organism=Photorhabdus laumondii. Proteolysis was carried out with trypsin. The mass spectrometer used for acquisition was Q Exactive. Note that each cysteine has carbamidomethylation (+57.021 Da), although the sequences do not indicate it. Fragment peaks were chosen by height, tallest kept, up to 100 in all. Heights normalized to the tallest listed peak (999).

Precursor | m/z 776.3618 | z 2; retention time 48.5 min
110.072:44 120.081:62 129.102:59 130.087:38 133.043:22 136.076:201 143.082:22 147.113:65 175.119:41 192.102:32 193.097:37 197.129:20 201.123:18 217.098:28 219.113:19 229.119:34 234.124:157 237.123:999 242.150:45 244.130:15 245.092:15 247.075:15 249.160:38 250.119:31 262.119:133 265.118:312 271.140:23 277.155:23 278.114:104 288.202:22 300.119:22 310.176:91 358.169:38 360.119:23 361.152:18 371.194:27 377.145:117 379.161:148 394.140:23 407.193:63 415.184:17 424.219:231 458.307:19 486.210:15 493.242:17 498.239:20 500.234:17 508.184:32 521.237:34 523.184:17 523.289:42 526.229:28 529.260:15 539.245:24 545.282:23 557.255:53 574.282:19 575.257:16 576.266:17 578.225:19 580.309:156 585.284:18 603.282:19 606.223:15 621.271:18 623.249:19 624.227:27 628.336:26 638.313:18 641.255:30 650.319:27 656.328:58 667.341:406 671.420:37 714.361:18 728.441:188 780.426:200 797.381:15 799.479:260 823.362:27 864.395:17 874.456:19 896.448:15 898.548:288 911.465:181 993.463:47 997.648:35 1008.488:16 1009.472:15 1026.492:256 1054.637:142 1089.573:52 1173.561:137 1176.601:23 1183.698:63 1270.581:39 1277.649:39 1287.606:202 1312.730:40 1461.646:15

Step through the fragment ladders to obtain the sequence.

A neutral mass of 1550.709 Da follows from the precursor at m/z 776.3618 with charge 2+.

y ladder from the C-terminus, baseline water + proton = 19.018:
y1 147.113: +128.095 = K
y2 310.176: +163.063 = Y
y3 424.219: +114.043 = N
y4 523.289: +99.070 = V
y5 580.309: +57.020 = G
y6 667.341: +87.032 = S
y7 780.426: +113.085 = L/I
y8 911.465: +131.039 = M
y9 1026.492: +115.027 = D
y10 1173.561: +147.069 = F
y11 1287.606: +114.045 = N
Final y -> MH+: 264.11 = tentatively T + Y, order unknown

The b ions, taken from the N-terminus, build up from a proton (1.007):
b2 265.118: +264.111 = tentatively T + Y, order unknown
b3 379.161: +114.043 = N
b4 526.229: +147.068 = F
b5 641.255: +115.026 = D

So far the sequence reads [264.111 Da]NFDMLSGVNYK, with masses in place of the unread parts. I and L are not distinguished.

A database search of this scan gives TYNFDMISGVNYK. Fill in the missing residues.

- TY: calculated 264.111, observed 264.111
Peptide mass: 1550.708 Da (calculated).

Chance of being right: 99%
Peak assignments: 147.113 -> y1, 310.176 -> y2, 424.219 -> y3, 523.289 -> y4, 580.309 -> y5, 667.341 -> y6, 780.426 -> y7, 911.465 -> y8, 1026.492 -> y9, 1173.561 -> y10, 1287.606 -> y11, 265.118 -> b2, 379.161 -> b3, 526.229 -> b4, 641.255 -> b5, 129.102 -> y1-H2O, 130.087 -> y1-NH3, 407.193 -> y3-NH3, 650.319 -> y6-NH3, 1008.488 -> y9-H2O, 1009.472 -> y9-NH3, 1270.581 -> y11-NH3, 361.152 -> b3-H2O, 623.249 -> b5-H2O, 624.227 -> b5-NH3, 237.123 -> a2, 498.239 -> a4, 201.123 -> int(IS), 234.124 -> int(NF-CO), 244.130 -> int(SGV), 247.075 -> int(DM), 250.119 -> int(YN-CO), 262.119 -> int(NF), 271.140 -> int(GVN), 278.114 -> int(YN), 358.169 -> int(SGVN), 377.145 -> int(NFD), 394.140 -> int(FDM), 508.184 -> int(NFDM), 120.081 -> imm(F), 136.076 -> imm(Y)